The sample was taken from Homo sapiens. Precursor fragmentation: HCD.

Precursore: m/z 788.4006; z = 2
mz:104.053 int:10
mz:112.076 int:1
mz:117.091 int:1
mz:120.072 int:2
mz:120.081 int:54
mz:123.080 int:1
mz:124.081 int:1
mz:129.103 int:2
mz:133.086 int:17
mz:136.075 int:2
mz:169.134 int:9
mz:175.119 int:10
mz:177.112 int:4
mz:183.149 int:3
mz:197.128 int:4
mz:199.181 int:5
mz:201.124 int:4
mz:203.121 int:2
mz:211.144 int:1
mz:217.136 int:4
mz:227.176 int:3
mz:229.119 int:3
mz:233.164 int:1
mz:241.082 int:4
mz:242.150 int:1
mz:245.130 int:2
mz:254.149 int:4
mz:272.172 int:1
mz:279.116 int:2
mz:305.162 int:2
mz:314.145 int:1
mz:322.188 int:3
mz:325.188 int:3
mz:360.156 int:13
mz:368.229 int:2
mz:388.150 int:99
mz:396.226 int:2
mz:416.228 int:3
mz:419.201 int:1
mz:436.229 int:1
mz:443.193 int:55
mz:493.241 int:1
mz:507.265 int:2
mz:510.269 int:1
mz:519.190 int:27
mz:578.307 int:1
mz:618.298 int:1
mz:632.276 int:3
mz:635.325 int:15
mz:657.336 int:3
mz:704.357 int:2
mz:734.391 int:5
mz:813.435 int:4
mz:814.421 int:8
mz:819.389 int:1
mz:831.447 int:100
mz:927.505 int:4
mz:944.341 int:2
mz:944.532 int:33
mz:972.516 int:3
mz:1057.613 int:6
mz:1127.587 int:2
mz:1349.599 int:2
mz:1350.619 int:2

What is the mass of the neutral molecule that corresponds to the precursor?
1574.787 Da, which is the difference m/z − 1.00728 multiplied by 2.

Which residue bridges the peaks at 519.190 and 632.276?
Gap: 113.086 | Match: leucine or isoleucine (L/I) | Residue mass: 113.084

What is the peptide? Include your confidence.
[Gln->pyro-Glu]-QEFMILPVGAANFR (99%)

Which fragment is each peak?
y8 at 831.447, b3 at 388.150, imm(F) at 120.081, y9 at 944.532, b4 at 519.190, y6 at 635.325, a3 at 360.156, y1 at 175.119, imm(M) at 104.053, internal PV-CO at 169.134, y8-NH3 at 814.421, y10 at 1057.613, internal IL-CO at 199.181, y7 at 734.391, internal MI-CO at 217.136, y9-NH3 at 927.505, b2 at 241.082, internal PVG at 254.149, internal PV at 197.128, y2 at 322.188, internal PVGA at 325.188, b5 at 632.276, y8++ at 416.228, internal IL at 227.176, internal LP-CO at 183.149, y2-NH3 at 305.162, internal FM at 279.116, internal PVGAA at 396.226, y4 at 507.265, internal MI at 245.130, y5 at 578.307, y3-NH3 at 419.201, y3 at 436.229, y6-NH3 at 618.298, internal LP at 211.144, internal PVGAAN at 510.269, internal GAAN at 314.145

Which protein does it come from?
Alpha-enolase (ENO1, P06733), residues 166 to 179.

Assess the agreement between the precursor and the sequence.
From the calculated m/z, 788.4030, an error of -3.1 ppm follows.

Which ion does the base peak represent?
Peak m/z 831.447 -> y8: the last 8 residues (PVGAANFR), charge 1+.

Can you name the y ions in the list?
y1, y2, y3, y4, y5, y6, y7, y8, y9 and y10.